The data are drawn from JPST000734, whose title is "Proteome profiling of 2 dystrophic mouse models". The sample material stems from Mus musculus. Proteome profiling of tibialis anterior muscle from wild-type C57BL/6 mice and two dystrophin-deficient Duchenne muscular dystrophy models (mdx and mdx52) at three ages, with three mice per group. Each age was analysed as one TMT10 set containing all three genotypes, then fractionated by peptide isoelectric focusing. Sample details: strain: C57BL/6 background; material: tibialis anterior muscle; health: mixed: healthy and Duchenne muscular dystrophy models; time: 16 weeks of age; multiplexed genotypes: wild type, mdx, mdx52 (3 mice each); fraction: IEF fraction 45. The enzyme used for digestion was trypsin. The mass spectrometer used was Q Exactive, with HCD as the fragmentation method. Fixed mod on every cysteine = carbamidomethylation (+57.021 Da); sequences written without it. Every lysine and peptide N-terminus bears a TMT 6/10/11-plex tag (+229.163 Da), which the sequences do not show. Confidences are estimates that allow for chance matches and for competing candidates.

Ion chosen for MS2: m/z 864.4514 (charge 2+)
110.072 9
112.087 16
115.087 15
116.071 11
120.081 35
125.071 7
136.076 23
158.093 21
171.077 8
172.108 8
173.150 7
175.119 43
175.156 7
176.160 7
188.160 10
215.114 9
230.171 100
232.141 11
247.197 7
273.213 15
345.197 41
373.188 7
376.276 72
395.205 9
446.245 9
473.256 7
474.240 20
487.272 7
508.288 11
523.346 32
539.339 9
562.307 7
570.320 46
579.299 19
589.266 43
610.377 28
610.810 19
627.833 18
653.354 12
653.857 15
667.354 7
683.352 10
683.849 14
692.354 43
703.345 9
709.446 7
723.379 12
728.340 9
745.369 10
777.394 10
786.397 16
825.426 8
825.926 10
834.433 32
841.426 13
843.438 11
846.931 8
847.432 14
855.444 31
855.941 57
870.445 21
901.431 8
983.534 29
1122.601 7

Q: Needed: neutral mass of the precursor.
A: The neutral mass is 1726.888 Da, from (m/z − 1.00728) × 2.

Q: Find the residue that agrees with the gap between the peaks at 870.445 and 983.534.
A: The distance between the peaks is 113.089, which fits the residue mass of leucine or isoleucine (L/I), 113.084.

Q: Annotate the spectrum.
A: 175.119 is y1+, 232.141 is y2+, 395.205 is y3+, 508.288 is y4+, 723.379 is y6+, 870.445 is y7+, 983.534 is y8+, 570.320 is y9++, 627.833 is y10++, 692.354 is y11++, 345.197 is b1+, 474.240 is b2+, 589.266 is b3+, 745.369 is b4+, 610.810 is b8++, 667.354 is b9++, 777.394 is b11++, 158.093 is y1-NH3+, 215.114 is y2-NH3+, 1122.601 is y9-NH3+, 683.352 is y11-H2O++, 728.340 is b4-NH3+, 841.426 is b5-NH3+, 446.245 is a2+, 855.444 is parent-H2O++, 855.941 is parent-NH3++, 112.087 is imm R-NH3, 120.081 is imm F, 136.076 is imm Y, 230.171 is whole tag, 683.849 is y11-H2O++ 13C

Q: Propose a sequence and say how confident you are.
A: DEDRIFTNLYGR (firm, 99%)

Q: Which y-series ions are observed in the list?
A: y1, y2, y3, y4, y6, y7, y8, y9, y10 and y11.